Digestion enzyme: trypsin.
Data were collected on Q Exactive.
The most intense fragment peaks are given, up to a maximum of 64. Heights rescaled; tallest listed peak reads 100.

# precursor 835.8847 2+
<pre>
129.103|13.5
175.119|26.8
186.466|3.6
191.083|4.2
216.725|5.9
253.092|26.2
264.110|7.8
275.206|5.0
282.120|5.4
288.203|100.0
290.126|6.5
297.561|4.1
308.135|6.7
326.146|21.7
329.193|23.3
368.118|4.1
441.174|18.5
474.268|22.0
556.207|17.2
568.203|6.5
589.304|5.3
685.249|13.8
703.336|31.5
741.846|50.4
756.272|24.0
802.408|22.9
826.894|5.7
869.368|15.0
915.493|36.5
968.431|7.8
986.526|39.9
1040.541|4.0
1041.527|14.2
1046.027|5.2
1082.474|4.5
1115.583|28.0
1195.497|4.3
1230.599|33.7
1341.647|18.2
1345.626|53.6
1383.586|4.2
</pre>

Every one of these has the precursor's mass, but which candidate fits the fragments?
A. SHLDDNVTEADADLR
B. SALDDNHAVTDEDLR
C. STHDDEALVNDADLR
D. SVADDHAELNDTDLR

Answer: C

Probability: 99%
Peak labels:
  175.119 y(1)
  288.203 y(2)
  474.268 y(4)
  589.304 y(5)
  703.336 y(6)
  802.408 y(7)
  915.493 y(8)
  986.526 y(9)
  1115.583 y(10)
  1230.599 y(11)
  1345.626 y(12)
  741.846 y(13)²⁺
  326.146 b(3)
  441.174 b(4)
  556.207 b(5)
  685.249 b(6)
  756.272 b(7)
  869.368 b(8)
  968.431 b(9)
  1082.474 b(10)
  1383.586 b(13)
  308.135 b(3)-H2O
  826.894 p-H2O²⁺
  253.092 int. HD
  368.118 int. HDD